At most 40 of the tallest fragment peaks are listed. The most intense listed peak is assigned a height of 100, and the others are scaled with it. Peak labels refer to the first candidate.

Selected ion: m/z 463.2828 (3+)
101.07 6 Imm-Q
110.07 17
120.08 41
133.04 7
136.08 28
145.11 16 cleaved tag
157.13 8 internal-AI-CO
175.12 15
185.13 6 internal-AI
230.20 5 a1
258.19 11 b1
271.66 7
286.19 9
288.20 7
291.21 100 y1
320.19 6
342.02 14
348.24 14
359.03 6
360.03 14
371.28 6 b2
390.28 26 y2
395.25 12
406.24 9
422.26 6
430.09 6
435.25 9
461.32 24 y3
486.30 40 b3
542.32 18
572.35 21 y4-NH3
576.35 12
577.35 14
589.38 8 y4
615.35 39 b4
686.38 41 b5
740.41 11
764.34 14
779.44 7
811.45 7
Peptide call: (itraq4)-LLDEAIQAVK(itraq4) (99%)
Mods: an iTRAQ 4-plex tag on the N-terminus and an iTRAQ 4-plex tag on K10; Formula: C57[13C]6H110N14[15N]2O18; Theoretical neutral mass: 1386.8326 Da; Precursor mass error: -4.3 ppm; Bond coverage: 9 of 9; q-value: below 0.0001; Protein: Vacuolar protein sorting-associated protein 35 (Vps35, Q9EQH3); Location: 15-24; Observed mass: 1386.827 Da

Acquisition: Species of origin: Mus musculus. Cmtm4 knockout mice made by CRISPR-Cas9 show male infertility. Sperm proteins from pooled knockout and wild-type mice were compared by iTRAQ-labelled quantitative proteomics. Sample conditions: material: sperm; itraq mix: Cmtm4 knockout and wild type. The sample was digested using trypsin. The measurements were made on Q Exactive.